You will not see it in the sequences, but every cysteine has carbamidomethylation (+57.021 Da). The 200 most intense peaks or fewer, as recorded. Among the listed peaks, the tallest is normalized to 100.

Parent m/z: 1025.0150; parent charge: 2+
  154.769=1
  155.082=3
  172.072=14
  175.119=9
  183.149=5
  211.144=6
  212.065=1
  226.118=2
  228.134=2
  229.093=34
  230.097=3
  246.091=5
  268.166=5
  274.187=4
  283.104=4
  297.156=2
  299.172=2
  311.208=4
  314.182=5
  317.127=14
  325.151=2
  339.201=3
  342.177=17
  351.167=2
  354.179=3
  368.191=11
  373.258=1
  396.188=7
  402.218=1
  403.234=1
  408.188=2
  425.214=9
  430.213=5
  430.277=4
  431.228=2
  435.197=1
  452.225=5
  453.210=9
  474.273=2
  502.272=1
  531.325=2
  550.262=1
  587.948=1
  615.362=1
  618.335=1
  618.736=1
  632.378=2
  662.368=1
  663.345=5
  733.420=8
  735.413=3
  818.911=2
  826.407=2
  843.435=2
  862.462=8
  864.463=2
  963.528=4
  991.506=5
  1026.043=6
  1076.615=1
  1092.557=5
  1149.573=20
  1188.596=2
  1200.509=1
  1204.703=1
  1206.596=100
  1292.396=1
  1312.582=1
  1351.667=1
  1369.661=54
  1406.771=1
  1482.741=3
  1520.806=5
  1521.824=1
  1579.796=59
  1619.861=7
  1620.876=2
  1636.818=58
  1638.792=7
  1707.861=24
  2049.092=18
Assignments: int. GP 155.082, b2 172.072, y1 175.119, int. PL-CO 183.149, int. PL 211.144, b3-NH3 212.065, int. AGP 226.118, int. GGL 228.134, b3 229.093, b3 M+1 230.097, int. GPL 268.166, y2 274.187, int. GGLA 299.172, a4 314.182, b4-NH3 325.151, int. LAGP 339.201, b4 342.177, y3 373.258, b5-NH3 396.188, y4 430.277, int. GPLY 431.228, b6-H2O 452.225, b6-NH3 453.210, y5 531.325, b7-NH3 550.262, y6 632.378, b8-H2O 662.368, b8-NH3 663.345, y7 733.420, y16^2 818.911, b9-NH3 826.407, b9 843.435, y8 862.462, y9 991.506, y10 1092.557, y11 1149.573, y12-H2O 1188.596, y12 1206.596, y13 1369.661, y14 1482.741, y15 1579.796, y16 1636.818, y17 1707.861
Likeliest peptide: NGGLAGPLYGGTEETTTGVVR [very high, 99%]
Mass error: -1.0 ppm; Backbone bonds with an ion: 19 of 20; Protein's organism: Nitrososphaera viennensis

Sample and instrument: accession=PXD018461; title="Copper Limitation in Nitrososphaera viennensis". The sample analysed here came from Nitrososphaera viennensis EN76. Enzyme: trypsin. Which instrument? Q Exactive Plus. Where isotope peaks gave a fragment's charge, it was converted to its singly charged m/z.